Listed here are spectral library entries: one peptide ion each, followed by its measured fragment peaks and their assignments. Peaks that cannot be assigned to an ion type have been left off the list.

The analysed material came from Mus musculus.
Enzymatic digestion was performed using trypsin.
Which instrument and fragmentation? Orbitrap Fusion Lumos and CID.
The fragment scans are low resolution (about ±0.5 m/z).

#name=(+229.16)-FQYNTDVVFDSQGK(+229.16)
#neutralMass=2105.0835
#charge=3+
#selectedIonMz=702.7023
'376.26' '23' (y1)
'433.32' '100' (y2)
'434.27' '30' (y2 isotope)
'455.95' '12' (y6^2+)
'505.34' '11' (b2 or y7^2+)
'549.17' '23' (b7^2+)
'561.35' '15' (y3)
'589.99' '6' (b8-H2O^2+)
'598.73' '44' (b8^2+)
'648.34' '9' (y4)
'651.29' '9' (b3-NH3)
'672.65' '50' (b9^2+)
'730.29' '6' (b10^2+)
'746.30' '8' (y5-NH3)
'763.37' '18' (y5)
'764.46' '10' (y5 isotope)
'773.64' '56' (b11^2+)
'837.55' '21' (b12^2+)
'866.22' '50' (b13^2+)
'892.39' '7' (y6-H2O)
'910.36' '10' (y6)
'1097.45' '17' (b7)
'1196.58' '16' (b8)
END
Posterior probability: 99%

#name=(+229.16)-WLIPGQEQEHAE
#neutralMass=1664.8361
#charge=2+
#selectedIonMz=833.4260
'356.20' '10' (y3)
'388.23' '3' (a1)
'416.34' '13' (b1)
'467.25' '2' (y4-H2O)
'529.33' '30' (b2)
'595.37' '4' (y5-H2O)
'613.26' '4' (y5)
'614.37' '4' (a3)
'642.38' '100' (b3)
'643.55' '4' (b3 isotope)
'724.32' '81' (b10^2+ or y6-H2O)
'759.95' '69' (b11^2+)
'778.33' '6' (b5-H2O)
'796.36' '3' (b5)
'824.51' '24' (prec-H2O^2+)
'870.51' '3' (y7)
'924.44' '6' (b6)
'927.33' '2' (y8)
'1024.49' '76' (y9)
'1053.53' '12' (b7)
'1137.60' '10' (y10)
'1181.62' '9' (b8)
'1250.57' '6' (y11)
'1282.73' '2' (a9)
'1310.87' '39' (b9)
END
Posterior probability: 99%